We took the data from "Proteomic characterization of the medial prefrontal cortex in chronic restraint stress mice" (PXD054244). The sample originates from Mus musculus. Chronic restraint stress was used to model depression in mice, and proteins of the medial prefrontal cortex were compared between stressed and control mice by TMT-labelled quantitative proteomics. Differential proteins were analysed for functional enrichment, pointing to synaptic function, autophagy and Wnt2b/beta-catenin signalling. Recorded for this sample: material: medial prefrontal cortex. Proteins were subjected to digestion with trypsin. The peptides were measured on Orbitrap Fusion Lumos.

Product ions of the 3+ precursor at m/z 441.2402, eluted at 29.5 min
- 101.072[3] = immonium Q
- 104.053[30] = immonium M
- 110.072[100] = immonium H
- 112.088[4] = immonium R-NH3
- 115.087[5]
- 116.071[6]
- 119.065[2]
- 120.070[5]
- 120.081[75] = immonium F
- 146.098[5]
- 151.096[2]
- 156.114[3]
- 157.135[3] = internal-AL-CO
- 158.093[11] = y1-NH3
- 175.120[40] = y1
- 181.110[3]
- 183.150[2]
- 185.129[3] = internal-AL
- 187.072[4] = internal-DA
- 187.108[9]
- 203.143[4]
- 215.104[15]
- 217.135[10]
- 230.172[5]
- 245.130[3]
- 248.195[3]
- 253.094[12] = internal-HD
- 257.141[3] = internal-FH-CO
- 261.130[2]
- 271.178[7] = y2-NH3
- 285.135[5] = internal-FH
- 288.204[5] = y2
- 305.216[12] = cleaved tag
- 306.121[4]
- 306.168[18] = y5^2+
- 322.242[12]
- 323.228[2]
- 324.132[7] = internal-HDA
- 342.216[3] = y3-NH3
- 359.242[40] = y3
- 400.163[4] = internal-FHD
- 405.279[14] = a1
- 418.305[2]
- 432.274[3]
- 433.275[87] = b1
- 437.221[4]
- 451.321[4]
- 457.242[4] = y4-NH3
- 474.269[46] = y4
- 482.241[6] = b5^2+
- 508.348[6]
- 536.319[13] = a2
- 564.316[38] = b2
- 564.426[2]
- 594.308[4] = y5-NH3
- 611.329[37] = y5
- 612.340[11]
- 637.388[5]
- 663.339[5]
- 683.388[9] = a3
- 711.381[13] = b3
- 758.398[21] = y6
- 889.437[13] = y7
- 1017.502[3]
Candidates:
* [+304.2071]-QMFHDALR | secure, 99%
Molecular formula: C52[13C]7H93N15[15N]2O15S | Calculated monoisotopic mass: 1320.6933 Da | Mass error: +4.1 ppm | Bond coverage: 7 of 7 | Species: Mus musculus | Precursor neutral mass: 1320.699 Da | Stretches of unproven order: none